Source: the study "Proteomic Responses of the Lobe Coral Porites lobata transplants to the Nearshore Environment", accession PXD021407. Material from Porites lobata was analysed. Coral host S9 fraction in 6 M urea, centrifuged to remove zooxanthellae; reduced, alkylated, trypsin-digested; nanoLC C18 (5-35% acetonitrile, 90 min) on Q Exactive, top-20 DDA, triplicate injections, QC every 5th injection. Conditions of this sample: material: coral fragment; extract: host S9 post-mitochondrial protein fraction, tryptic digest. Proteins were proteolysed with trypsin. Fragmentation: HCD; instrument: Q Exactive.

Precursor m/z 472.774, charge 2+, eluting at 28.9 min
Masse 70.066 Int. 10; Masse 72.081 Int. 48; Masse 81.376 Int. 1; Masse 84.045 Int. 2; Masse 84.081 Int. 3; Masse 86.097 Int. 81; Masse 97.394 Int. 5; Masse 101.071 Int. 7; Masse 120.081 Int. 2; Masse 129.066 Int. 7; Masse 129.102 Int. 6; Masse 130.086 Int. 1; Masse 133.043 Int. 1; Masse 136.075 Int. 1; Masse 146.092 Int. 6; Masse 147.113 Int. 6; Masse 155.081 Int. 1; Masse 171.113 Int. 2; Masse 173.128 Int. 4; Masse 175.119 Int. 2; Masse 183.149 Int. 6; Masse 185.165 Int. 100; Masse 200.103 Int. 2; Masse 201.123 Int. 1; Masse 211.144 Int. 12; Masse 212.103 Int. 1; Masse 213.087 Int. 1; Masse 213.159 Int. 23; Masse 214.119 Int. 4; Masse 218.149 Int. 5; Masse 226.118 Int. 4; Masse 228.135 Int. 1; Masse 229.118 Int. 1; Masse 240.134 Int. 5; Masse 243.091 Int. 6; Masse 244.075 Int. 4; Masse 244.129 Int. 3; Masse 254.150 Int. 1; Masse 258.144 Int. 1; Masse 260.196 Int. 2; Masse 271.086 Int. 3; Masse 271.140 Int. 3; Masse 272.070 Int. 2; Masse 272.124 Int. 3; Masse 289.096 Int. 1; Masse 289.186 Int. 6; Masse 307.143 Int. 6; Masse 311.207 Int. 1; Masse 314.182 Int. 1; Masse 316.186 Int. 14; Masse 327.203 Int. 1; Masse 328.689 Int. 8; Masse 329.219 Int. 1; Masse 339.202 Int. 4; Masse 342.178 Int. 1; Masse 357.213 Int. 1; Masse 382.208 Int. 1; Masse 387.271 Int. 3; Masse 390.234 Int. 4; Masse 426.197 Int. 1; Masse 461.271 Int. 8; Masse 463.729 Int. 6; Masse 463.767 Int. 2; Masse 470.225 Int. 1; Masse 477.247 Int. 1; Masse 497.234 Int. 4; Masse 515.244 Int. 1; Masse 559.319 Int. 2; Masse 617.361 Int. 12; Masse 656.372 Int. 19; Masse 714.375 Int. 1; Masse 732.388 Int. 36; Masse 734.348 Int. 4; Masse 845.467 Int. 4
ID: VIDGVATAAK, very strong, 99%
PTMs: none | Chemical formula: C41H73N11O14 | Share of listed intensity explained: 66% | Cleavages seen: 8 of 9 | Source protein: Uncharacterized protein (PLOB_00019250, A0ABN8REA8) | Measured neutral mass: 943.533 Da | Termini: one end was not made by the enzyme
Ions assigned:
- 147.113: y1
- 218.149: y2
- 289.186: y3
- 390.234: y4
- 461.271: y5
- 617.361: y7
- 732.388: y8
- 845.467: y9
- 213.159: b2
- 129.102: y1-H2O
- 130.086: y1-NH3
- 201.123: y2-NH3
- 714.375: y8-H2O
- 185.165: a2
- 463.767: p-H2O 2+
- 171.113: int. VA
- 226.118: int. ATA-H2O
- 228.135: int. GVA
- 229.118: int. ID
- 244.129: int. ATA
- 272.124: int. DGV
- 72.081: immonium V
- 84.081: immonium K-NH3
- 86.097: immonium L/I